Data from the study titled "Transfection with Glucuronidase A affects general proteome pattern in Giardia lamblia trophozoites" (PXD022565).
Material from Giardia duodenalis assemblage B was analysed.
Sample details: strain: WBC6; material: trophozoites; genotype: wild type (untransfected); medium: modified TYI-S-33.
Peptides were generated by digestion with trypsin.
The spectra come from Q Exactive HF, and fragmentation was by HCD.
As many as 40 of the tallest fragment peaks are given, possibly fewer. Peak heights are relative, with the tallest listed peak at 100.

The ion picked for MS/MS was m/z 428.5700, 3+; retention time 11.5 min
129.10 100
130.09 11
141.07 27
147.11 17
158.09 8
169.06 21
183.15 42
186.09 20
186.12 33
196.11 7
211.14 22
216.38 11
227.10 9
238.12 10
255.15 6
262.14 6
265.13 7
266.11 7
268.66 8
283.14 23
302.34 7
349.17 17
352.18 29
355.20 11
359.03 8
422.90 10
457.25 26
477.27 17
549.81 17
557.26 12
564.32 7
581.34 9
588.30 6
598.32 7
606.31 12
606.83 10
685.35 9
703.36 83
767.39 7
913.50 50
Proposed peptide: ANGKPLPEKSDK 99%
Theoretical neutral mass: 1282.6881 Da
Share of listed intensity explained: 83%
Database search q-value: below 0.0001
What each peak is: 147.11 [y1], 262.14 [y2], 349.17 [y3], 477.27 [y4], 606.31 [y5], 703.36 [y6], 352.18 [y6++], 913.50 [y8], 457.25 [y8++], 549.81 [y10++], 606.83 [y11++], 186.09 [b2], 581.34 [b6], 129.10 [y1-H2O], 130.09 [y1-NH3], 588.30 [y5-H2O], 685.35 [y6-H2O], 598.32 [y11-NH3++], 169.06 [b2-NH3], 564.32 [b6-NH3], 158.09 [a2], 422.90 [p-NH3+++], 183.15 [int PL-CO], 186.12 [int GK], 211.14 [int PL], 227.10 [int PE], 355.20 [int PEK], 557.26 [int PEKSD]